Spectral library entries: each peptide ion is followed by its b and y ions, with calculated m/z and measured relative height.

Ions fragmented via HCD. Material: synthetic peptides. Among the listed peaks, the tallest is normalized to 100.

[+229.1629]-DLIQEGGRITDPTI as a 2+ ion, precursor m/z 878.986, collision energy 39
233.1496	6	y2
330.2024	11	y3
345.1971	59	b1
458.2812	34	b2
549.8089	11	b8²⁺
571.3653	24	b3
606.3509	3	b9²⁺
656.8748	5	b10²⁺
699.4238	17	b4
714.3882	100	b11²⁺
813.4385	3	b13²⁺
828.4664	15	b5
885.4879	5	b6
929.5051	5	y9
942.5094	4	b7
1058.5476	4	y10
1186.6062	3	y11
1299.6903	3	y12
1412.7744	4	y13

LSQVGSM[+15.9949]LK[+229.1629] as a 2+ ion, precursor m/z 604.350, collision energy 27
201.1234	3	b2
329.1819	37	b3
376.2757	44	y1
390.7280	6	y5²⁺
428.2504	20	b4
440.2622	23	y6²⁺
485.2718	7	b5
489.3598	25	y2
504.2915	19	y7²⁺
547.8075	16	y8²⁺
572.3038	100	b6
723.4272	21	y4
780.4487	93	y5
832.4233	3	b8
879.5171	28	y6

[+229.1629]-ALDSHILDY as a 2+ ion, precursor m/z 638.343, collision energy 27
182.0812	2	y1
297.1081	5	y2
377.2083	100	b5²⁺
410.1922	4	y3
433.7503	65	b6²⁺
490.2923	33	b7²⁺
523.2762	2	y4
529.3184	18	b3
547.8058	78	b8²⁺
616.3503	16	b4
747.3672	4	y6
753.4092	35	b5
866.4933	13	b6

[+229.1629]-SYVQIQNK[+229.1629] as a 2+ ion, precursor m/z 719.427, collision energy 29
317.2022	43	b1
376.2757	52	y1
480.2656	59	b2
490.3187	55	y2
579.3340	81	b3
618.3773	100	y3
707.3926	91	b4
731.4613	63	y4
820.4766	60	b5
859.5199	87	y5
948.5352	42	b6
958.5883	44	y6
1062.5781	24	b7
1121.6516	39	y7

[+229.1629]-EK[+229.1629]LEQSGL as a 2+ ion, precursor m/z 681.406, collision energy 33
132.1019	3	y1
189.1234	4	y2
276.1554	5	y3
359.2128	16	b1
404.2140	5	y4
479.8023	80	b4²⁺
543.8316	100	b5²⁺
587.3476	94	b6²⁺
615.8583	79	b7²⁺
716.4707	7	b2
829.5547	6	b3
958.5974	15	b4
1003.5985	12	y7
1086.6559	6	b5

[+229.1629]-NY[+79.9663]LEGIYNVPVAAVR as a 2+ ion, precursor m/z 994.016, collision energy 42
175.1190	100	y1
344.2131	66	b1
416.2616	15	y4
587.2428	54	b2
612.3828	50	y6
700.3268	30	b3
711.4512	13	y7
825.4941	12	y8
829.3694	31	b4
886.3909	43	b5
988.5574	25	y9
999.4750	32	b6
1101.6415	9	y10
1158.6630	39	y11
1276.5812	17	b8
1287.7056	10	y12
1400.7897	13	y13